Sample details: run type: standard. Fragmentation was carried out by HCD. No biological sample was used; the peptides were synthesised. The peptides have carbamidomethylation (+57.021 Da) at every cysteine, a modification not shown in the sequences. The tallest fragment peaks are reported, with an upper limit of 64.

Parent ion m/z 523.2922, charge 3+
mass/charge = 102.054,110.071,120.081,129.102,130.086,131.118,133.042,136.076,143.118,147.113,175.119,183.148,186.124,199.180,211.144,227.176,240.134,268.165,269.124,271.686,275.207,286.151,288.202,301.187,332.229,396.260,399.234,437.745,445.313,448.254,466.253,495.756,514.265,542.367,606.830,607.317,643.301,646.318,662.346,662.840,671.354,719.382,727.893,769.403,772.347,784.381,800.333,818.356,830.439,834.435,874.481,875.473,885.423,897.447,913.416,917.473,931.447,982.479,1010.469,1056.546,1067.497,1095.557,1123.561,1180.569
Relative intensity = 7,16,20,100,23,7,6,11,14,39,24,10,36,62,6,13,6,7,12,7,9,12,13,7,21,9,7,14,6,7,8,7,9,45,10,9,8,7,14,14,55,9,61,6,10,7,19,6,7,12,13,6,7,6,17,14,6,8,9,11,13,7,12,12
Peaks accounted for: 147.113: y1 +K | 275.207: y2 +K | 332.229: y3 +G | 445.313: y4 +L | 542.367: y5 +P | 271.686: y5^2+ | 1056.546: y9 | 606.830: y10^2+ +R | 671.354: y11^2+ +E | 727.893: y12^2+ +L | 227.176: b2 +LL | 769.403: b6 | 1123.561: b9 +QEP | 129.102: y1-H2O | 130.086: y1-NH3 | 662.346: y11-H2O^2+ | 662.840: y11-NH3^2+ | 719.382: y12-NH3^2+ | 199.180: a2 | 1095.557: a9 | 183.148: internal PL-CO | 186.124: internal GK | 211.144: internal PL | 268.165: internal PLG | 286.151: internal ER | 396.260: internal PLGK | 399.234: internal LER | 102.054: imm E | 133.042: imm C(cam)
Top hit: LLERPCQEPLGKK, 0.99
Mods: only the fixed ones
Molecular formula: C68H118N20O20S
Calculated monoisotopic mass: 1566.8552 Da
Bond coverage: 10 of 12
Neutral mass: 1566.855 Da